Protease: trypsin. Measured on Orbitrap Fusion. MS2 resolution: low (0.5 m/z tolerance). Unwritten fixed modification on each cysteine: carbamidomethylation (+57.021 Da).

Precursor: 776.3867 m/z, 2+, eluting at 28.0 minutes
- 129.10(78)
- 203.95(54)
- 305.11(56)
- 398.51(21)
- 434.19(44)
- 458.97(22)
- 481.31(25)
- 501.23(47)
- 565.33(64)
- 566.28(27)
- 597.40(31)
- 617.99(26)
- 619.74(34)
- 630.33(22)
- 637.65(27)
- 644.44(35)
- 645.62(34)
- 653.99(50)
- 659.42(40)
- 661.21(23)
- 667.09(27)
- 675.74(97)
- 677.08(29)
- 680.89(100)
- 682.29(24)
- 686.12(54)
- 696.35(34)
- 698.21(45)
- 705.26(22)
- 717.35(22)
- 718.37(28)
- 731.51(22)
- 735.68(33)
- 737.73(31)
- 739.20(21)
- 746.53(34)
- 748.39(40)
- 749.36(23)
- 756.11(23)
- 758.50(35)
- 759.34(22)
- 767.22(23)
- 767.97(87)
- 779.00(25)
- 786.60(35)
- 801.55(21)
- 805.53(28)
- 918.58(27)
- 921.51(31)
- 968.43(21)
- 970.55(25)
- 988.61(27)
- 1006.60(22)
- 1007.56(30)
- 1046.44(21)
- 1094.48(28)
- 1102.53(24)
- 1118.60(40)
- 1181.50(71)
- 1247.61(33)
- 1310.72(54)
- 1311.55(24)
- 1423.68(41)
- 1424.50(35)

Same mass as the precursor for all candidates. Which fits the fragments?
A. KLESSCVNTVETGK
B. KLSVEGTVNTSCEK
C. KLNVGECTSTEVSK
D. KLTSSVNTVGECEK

Candidate A, KLESSCVNTVETGK. Matches (b and y ions) = 13 for A, 2 for B, 4 for C and 3 for D.

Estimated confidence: near certain
Explained peaks: 305.11 -> y3; 434.19 -> y4; 748.39 -> y7; 1007.56 -> y9; 1094.48 -> y10; 1181.50 -> y11; 1310.72 -> y12; 1423.68 -> y13; 705.26 -> b6; 1118.60 -> b10; 1247.61 -> b11; 129.10 -> y1-H2O; 767.22 -> prec-H2O^2; 749.36 -> y7 isotope; 1311.55 -> y12 isotope; 1424.50 -> y13 isotope